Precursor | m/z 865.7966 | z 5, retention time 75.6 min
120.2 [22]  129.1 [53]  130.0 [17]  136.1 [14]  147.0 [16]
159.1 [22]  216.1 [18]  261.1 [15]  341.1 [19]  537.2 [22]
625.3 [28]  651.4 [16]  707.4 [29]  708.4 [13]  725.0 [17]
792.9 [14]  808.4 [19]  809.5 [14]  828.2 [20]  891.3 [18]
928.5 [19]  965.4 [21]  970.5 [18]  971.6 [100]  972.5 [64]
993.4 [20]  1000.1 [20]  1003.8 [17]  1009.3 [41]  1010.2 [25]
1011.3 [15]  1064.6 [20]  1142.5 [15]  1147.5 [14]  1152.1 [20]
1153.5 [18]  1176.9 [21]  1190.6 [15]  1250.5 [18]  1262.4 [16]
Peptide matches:
#1 WSDERNDEDDWSKPLAPNDRVEQELFSGSNTGINFEK	good, 90%
Chemical formula: C186H274N52O68
Mass error: -2.7 ppm
Share of listed intensity explained: 45%
Cleavages seen: 10 of 36
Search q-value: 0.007
Neutral mass: 4323.947 Da
Peak labels: 129.1 -> y1-H2O+; 147.0 -> y1+; 159.1 -> immonium W; 537.2 -> y4+; 707.4 -> y6+; 708.4 -> y6+ isotope; 725.0 -> b11++; 808.4 -> y7+; 928.5 -> b23+++ or b15-H2O++; 971.6 -> b24+++; 1009.3 -> b25+++ or y9+; 1142.5 -> y20++; 1147.5 -> b9+; 1153.5 -> y11+; 1262.4 -> b10+

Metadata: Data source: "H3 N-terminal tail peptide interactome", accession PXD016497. In terms of species, the sample is from Xenopus laevis. Experimental condition: material: egg extract; extract: biotinylated H3.3 N-terminal tail peptide pull-down, streptavidin beads. Proteins were digested with trypsin. Acquisition: HCD on Orbitrap Fusion. MS2 resolution: low (0.5 m/z tolerance).